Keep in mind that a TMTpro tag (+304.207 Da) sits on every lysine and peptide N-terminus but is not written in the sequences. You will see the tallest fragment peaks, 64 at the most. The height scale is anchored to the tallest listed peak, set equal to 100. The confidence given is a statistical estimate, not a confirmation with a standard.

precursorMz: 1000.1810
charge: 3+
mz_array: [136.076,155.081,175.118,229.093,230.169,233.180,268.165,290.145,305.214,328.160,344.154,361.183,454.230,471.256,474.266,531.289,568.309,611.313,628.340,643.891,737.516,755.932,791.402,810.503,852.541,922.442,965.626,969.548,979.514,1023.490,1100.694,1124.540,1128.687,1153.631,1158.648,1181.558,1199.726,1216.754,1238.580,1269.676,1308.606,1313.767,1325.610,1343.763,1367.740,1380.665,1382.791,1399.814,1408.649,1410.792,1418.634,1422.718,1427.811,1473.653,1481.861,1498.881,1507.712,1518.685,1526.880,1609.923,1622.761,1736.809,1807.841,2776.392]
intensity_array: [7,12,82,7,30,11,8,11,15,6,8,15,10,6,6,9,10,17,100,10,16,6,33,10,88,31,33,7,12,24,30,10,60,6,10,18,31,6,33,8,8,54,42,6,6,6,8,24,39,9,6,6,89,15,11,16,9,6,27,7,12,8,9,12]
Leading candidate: KDLYANNVM(+15.99)SGGTTMYPGIADR [99%]
Monoisotopic mass: 2997.5185 Da
Precursor mass error: +0.9 ppm
Bonds covered: 21 of 21
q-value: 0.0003
Taxon: Mus musculus
Measured neutral mass: 2997.521 Da
Order not fixed by the main ion series: none
Annotation: y6 628.34, b7 1427.81, b2 852.54, y1 175.12, b4 1128.69, b6 1313.77, y13 1325.61, y14-CH4SO 1408.65, y7 791.40, b3 965.63, y12 1238.58, b5 1199.73, y8 922.44, a4 1100.69, b8 1526.88, y9 1023.49, a7 1399.81, y11 1181.56, y6-NH3 611.31, a8 1498.88, b1 737.52, y3 361.18, tag ion 305.21, internal PG 155.08, b13-H2O++ 979.51, y2 290.15, y10 1124.54, internal PGIAD 454.23, b7-NH3 1410.79, y5 531.29, y15-CH4SO 1507.71, internal PGI 268.17, y3-NH3 344.15, internal NN 229.09, imm. Y 136.08, b9-CH4SO 1609.92, internal NNV 328.16, y4 474.27

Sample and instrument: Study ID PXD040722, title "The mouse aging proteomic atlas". The sample is from Mus musculus. Sample details: strain: C57BL/6J; genotype: wild type; mixed in run: ages 6, 15, 24 and 30 months. Protease for the digest: trypsin. These spectra were measured on Orbitrap Fusion Lumos.